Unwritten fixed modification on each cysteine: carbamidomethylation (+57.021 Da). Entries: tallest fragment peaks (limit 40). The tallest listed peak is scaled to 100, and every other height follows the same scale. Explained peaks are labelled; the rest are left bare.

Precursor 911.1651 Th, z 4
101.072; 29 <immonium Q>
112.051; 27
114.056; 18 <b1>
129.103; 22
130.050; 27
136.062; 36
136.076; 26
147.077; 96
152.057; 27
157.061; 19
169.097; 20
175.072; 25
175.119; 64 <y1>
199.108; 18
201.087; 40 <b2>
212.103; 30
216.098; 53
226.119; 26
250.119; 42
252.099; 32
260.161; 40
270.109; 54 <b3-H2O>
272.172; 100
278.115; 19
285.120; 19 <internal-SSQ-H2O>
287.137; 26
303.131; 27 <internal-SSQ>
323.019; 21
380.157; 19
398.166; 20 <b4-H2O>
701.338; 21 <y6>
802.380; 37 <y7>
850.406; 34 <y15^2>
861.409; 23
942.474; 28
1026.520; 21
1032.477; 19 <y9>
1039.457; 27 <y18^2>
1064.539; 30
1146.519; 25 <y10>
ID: (ac)-ASSQPTSSGPILDSPPS(ph)PNPQSQLNTETSSSQHR
Confidence: 60%
Runners-up: (ac)-ASSQPTSSGPILDS(ph)PPSPNPQSQLNTETSSSQHR 15%; (ac)-ASS(ph)QPTSSGPILDSPPSPNPQSQLNTETSSSQHR 5%
The site of the modification is ambiguous.

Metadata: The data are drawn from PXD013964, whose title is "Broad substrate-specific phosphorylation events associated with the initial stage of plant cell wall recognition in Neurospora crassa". In terms of species, the sample is from Neurospora crassa. The sample: strain: FGSC 2489; genotype: wild type; medium: Vogel's salts, pre-grown on 2% sucrose; treatment: D-xylose; dose: 2 mM; time: 2 minute; extract: IMAC phosphopeptide enrichment. Enzymatic digestion was performed using trypsin. Note that the instrument was Q Exactive.